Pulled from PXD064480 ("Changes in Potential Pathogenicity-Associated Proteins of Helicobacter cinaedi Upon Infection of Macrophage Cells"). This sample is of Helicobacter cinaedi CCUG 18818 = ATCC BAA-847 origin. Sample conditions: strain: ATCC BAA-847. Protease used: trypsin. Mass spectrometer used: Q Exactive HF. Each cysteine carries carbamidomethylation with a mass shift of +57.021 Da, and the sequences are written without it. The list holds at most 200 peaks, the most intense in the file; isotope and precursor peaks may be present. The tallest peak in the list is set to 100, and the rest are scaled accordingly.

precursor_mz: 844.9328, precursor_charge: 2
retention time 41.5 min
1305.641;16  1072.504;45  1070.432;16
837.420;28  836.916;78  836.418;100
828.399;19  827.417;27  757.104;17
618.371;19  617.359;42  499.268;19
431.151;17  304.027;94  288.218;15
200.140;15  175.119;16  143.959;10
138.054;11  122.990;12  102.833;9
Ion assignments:
- 175.119: y1 +R
- 617.359: y5
- 1305.641: y11
- 499.268: b4
- 1072.504: b9
- 200.140: a2
- 836.418: p-NH3++
- 836.916: p-NH3++ 13C
- 837.420: p-NH3++ 13C2
ID: NIRDESNKDELLSR
Match confidence: probable, 90%
Matched intensity: 57%
Backbone bonds with an ion: 4 of 13
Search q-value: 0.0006
Order not fixed by the main ion series: N1-R3, E5-D9, E10-S13